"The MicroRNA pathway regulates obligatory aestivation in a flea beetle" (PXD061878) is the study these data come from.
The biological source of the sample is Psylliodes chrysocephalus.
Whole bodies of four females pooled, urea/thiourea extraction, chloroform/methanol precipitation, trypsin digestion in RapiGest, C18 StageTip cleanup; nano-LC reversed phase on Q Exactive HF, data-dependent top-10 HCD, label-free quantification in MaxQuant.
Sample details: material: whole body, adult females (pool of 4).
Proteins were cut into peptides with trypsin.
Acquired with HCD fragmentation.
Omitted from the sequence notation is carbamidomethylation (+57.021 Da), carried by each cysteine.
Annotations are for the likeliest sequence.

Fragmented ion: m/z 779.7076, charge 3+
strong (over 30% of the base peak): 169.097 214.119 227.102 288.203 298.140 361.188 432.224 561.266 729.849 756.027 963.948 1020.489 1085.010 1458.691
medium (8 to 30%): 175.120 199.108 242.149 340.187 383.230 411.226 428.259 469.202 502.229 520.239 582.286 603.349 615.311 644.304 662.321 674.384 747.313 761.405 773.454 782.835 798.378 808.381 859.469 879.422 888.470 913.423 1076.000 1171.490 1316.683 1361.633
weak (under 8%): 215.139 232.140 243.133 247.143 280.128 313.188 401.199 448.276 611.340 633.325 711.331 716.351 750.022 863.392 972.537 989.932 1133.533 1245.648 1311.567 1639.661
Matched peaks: 175.120 -> y1 +R, 288.203 -> y2 +I, 603.349 -> y5 +SLD, 674.384 -> y6 +A, 773.454 -> y7 +V, 888.470 -> y8 +D, 1361.633 -> y12, 1458.691 -> y13 +P, 729.849 -> y13++, 798.378 -> y14++ +H, 913.423 -> y16++ +TE, 963.948 -> y17++ +T, 1020.489 -> y18++ +I, 1085.010 -> y19++ +E, 1133.533 -> y20++ +P, 756.027 -> y20+++, 169.097 -> b2 +AP, 298.140 -> b3 +E, 411.226 -> b4 +I, 879.422 -> b8, 782.835 -> b14++, 1076.000 -> y19-H2O++, 280.128 -> b3-H2O, 383.230 -> a4, 199.108 -> internal PE-CO, 215.139 -> internal IT, 227.102 -> internal PE, 243.133 -> internal EI, 340.187 -> internal PEI, 469.202 -> internal TTEH
Peptide call: APEITTEHPPSCEDVASLDIR [near certain]
Modified residues: only the fixed ones; Chemical formula: C98H157N27O37S; Share of listed intensity explained: 68%; Cleavages seen: 14 of 20; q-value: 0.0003; Protein: Phosphotransferase (PSYICH_LOCUS10601, A0A9P0GGU0); Position in protein: 2-22; Organism: Psylliodes chrysocephalus; Order taken from the database: T6-E7, P10-E13, S17-D19